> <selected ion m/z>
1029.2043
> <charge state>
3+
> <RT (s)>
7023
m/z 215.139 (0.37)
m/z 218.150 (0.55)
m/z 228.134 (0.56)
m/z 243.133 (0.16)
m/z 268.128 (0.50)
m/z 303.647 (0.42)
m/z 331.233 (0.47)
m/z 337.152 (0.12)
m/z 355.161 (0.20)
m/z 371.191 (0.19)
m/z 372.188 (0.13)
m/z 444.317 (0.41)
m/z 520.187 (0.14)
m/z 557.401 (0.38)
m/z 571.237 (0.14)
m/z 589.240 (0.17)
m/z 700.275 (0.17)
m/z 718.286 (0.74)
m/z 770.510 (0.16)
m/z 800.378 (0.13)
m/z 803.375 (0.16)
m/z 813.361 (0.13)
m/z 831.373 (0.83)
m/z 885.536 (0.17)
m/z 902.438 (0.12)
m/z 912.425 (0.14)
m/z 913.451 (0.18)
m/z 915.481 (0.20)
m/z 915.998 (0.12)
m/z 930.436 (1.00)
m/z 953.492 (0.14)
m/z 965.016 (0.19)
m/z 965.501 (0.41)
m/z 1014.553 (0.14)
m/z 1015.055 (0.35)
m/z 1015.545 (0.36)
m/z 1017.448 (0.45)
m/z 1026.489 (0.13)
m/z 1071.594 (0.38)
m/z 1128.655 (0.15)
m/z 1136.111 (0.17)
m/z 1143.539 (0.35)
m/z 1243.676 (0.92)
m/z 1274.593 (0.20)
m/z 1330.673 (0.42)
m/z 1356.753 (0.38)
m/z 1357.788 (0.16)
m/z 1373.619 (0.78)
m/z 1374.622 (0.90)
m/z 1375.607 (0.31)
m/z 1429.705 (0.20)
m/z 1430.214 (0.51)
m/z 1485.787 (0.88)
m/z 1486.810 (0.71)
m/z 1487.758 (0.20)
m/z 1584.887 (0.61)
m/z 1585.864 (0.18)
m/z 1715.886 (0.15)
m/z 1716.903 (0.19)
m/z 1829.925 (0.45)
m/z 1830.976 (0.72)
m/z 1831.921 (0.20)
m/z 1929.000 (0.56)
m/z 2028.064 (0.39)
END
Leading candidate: NIPTSSSEEIVVNMVEIDDKDNVLLLAK
Certainty: very strong
Alternative assignments: -
Elemental formula: C133H225N33O48S
Precursor error: +0.3 ppm
Matched intensity: 42%
Bond coverage: 17 of 27
From protein: Bifunctional protein PyrR (pyrR, Q8DUP7)
Residues: 145-172
Species: Streptococcus mutans
Neutral mass: 3084.591 Da
Assigned peaks:
y2: 218.15
y3: 331.23
y4: 444.32
y5: 557.40
y7: 770.51
y8: 885.54
y10: 1128.66
y11: 1243.68
y12: 1356.75
y13: 1485.79
y14: 1584.89
y15: 1715.89
y16: 1829.93
y16++: 915.48
y17: 1929.00
y17++: 965.02
y18: 2028.06
y18++: 1014.55
y24++: 1330.67
y26++: 1429.71
y26+++: 953.49
b2: 228.13
internal PTSSSE: 589.24
y26++ isotope: 1430.21
y15 isotope: 1716.90

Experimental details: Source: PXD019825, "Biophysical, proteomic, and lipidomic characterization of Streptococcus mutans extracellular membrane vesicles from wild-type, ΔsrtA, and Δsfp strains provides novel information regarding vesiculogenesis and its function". Sample origin: Streptococcus mutans serotype C. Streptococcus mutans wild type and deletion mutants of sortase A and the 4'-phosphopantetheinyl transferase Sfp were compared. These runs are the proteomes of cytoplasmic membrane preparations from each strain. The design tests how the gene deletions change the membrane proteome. Experimental condition: material: cytoplasmic membrane; medium: Terleckyj defined medium; genotype: srtA deletion. Digest: trypsin. Instrument = Q Exactive HF.